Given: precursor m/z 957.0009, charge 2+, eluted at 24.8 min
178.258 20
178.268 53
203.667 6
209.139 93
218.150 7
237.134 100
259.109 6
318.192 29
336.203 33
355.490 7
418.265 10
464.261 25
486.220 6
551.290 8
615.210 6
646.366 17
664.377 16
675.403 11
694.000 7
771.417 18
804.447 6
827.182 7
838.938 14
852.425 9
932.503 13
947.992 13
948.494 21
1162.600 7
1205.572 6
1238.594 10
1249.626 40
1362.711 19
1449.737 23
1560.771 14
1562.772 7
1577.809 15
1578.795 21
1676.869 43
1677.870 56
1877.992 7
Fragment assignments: y(2) (218.150), y(4) (418.265), y(6) (675.403), y(7) (804.447), y(8) (932.503), y(10) (1162.600), y(11) (1249.626), y(12) (1362.711), y(13) (1449.737), y(14) (1577.809), y(15) (1676.869), y(15)^2+ (838.938), b(2) (237.134), b(3) (336.203), b(4) (464.261), b(5) (551.290), b(6) (664.377), b(11) (1238.594), y(14)-17 (1560.771), b(3)-18 (318.192), b(6)-18 (646.366), a(2) (209.139), prec-18^2+ (947.992), prec-17^2+ (948.494), y(15) M+1 (1677.870)
Top candidate: HVVQSISTEQEKETVAK
Conf.: 0.99
Modifications: none; Chemical formula: C81H137N23O30; Monoisotopic mass: 1911.9902 Da; Mass error: -1.5 ppm; Backbone bonds with an ion: 11 of 16; Protein: ATP synthase subunit b (ATP5PB, A0A096N2L0); Position in protein: 222-238; Residues the ladder does not order: H1-V2, T8-E9, K12-E13, T14-V15, A16-K17

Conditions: Sample details: organism: Papio (baboon). Cleaved with trypsin. The spectra come from Orbitrap Fusion Lumos, and fragmentation was by HCD.